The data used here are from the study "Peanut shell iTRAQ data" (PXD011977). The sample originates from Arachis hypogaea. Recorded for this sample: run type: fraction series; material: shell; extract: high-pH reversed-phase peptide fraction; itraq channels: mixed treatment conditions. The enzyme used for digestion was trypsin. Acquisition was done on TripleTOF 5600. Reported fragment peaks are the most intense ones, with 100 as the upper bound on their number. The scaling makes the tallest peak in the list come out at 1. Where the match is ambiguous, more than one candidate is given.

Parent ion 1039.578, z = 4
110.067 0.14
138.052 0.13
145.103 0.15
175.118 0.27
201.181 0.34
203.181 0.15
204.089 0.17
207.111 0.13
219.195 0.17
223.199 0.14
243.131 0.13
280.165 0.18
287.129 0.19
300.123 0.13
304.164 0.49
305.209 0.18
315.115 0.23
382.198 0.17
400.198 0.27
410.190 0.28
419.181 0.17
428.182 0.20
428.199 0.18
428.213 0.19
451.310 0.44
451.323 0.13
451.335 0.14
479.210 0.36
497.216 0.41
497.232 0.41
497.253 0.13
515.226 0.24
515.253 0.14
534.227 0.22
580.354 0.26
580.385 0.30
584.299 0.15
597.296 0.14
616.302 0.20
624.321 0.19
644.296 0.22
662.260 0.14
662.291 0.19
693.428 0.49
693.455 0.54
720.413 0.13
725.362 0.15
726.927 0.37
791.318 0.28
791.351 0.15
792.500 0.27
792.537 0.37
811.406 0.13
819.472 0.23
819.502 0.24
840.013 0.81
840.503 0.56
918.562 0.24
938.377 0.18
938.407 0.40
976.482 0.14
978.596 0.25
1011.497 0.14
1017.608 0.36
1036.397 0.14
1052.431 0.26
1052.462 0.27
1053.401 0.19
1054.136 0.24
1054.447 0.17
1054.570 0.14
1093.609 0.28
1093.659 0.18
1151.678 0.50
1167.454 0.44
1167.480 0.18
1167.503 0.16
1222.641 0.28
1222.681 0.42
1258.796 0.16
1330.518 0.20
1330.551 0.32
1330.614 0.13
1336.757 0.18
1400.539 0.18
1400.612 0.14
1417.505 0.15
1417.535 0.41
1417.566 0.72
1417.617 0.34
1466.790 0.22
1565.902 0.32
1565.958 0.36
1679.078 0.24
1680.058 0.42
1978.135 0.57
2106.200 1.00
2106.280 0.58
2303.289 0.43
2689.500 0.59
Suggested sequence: [+304.2054]-SLTNVVVLGAGHLLPSDQPVTSQAMIEDWVLEK[+304.2054] (prob. 99%)
Modified residues: an iTRAQ 8-plex tag on the N-terminus and an iTRAQ 8-plex tag on K33
Chemical formula: C172[13C]14H304N46[15N]2O56S
Precursor neutral mass: 4154.283 Da
What each peak is: [(428.182, "internal-PSDQ"), (451.323, "y1"), (580.354, "y2"), (693.455, "y3"), (720.413, "b4"), (726.927, "b12++"), (792.500, "y4"), (819.502, "b5"), (840.013, "b14++"), (918.562, "b6"), (978.596, "y5"), (1017.608, "b7"), (1093.609, "y6"), (1151.678, "b20++"), (1222.681, "y7"), (1336.757, "b24-NH3++"), (1466.790, "y9"), (1565.958, "b13"), (1978.135, "b17"), (2106.200, "b18"), (2689.500, "b24")]